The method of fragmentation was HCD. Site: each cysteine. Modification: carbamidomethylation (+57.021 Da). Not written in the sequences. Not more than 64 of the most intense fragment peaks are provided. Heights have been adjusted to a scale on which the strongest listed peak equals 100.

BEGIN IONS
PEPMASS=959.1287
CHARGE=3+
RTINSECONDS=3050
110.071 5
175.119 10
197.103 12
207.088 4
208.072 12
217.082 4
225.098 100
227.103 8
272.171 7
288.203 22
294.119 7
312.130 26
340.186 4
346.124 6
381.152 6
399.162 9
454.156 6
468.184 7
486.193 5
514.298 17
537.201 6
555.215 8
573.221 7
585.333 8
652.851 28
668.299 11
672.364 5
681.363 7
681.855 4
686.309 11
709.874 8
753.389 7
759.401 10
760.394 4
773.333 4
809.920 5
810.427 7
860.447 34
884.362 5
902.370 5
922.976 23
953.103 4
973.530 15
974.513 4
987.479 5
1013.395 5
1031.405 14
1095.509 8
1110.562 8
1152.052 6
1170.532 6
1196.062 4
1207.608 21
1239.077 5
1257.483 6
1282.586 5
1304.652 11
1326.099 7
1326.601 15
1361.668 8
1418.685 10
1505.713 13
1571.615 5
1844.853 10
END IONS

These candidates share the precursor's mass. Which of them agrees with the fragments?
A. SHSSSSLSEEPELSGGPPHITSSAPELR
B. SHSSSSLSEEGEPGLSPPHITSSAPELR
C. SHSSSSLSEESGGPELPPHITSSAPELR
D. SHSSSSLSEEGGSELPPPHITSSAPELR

Best fit: A
How many b and y ions match? 20 for A, 18 for B, 18 for C and 18 for D.

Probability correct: 0.99
Marked peaks:
y1	175.119
y2	288.203
y4	514.298
y5	585.333
y6	672.364
y7	759.401
y8	860.447
y9	973.530
y12²⁺	652.851
y13²⁺	681.363
y14²⁺	709.874
y15²⁺	753.389
y18²⁺	922.976
b2	225.098
b3	312.130
b4	399.162
b5	486.193
b6	573.221
b7	686.309
b8	773.333
b2-H2O	207.088
b3-H2O	294.119
b4-H2O	381.152
b5-H2O	468.184
b6-H2O	555.215
b7-H2O	668.299
a2	197.103
int SE	217.082
int EP	227.103
int PEL	340.186
int SEE	346.124
H immonium	110.071